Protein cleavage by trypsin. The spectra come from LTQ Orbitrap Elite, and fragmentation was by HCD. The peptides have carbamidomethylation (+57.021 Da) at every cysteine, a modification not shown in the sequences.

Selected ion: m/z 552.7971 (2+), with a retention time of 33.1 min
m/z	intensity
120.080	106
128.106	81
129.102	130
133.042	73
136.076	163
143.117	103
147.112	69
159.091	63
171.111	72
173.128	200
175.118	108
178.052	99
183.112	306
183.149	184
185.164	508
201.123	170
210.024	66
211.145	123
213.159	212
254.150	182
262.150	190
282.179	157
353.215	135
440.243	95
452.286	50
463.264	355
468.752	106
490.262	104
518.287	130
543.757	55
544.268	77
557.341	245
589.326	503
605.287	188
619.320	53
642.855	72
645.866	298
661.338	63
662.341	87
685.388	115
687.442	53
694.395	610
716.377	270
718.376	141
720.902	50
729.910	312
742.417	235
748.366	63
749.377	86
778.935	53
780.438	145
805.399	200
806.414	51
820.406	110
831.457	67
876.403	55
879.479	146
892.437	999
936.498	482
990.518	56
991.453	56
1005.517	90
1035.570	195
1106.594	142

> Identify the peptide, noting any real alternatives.
VLSSIDIDSR - 99%

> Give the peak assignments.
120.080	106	?
128.106	81	?
129.102	130	?
133.042	73	?
136.076	163	?
143.117	103	?
147.112	69	?
159.091	63	?
171.111	72	?
173.128	200	?
175.118	108	y1
178.052	99	?
183.112	306	?
183.149	184	?
185.164	508	a2
201.123	170	?
210.024	66	?
211.145	123	?
213.159	212	b2
254.150	182	?
262.150	190	y2
282.179	157	b3-H2O
353.215	135	?
440.243	95	?
452.286	50	?
463.264	355	?
468.752	106	?
490.262	104	y4
518.287	130	?
543.757	55	?
544.268	77	?
557.341	245	?
589.326	503	?
605.287	188	y5
619.320	53	?
642.855	72	?
645.866	298	?
661.338	63	?
662.341	87	?
685.388	115	?
687.442	53	?
694.395	610	?
716.377	270	?
718.376	141	y6
720.902	50	?
729.910	312	?
742.417	235	?
748.366	63	?
749.377	86	?
778.935	53	?
780.438	145	?
805.399	200	y7
806.414	51	?
820.406	110	?
831.457	67	?
876.403	55	?
879.479	146	?
892.437	999	y8
936.498	482	?
990.518	56	?
991.453	56	?
1005.517	90	y9
1035.570	195	?
1106.594	142	?

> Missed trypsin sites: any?
It has none.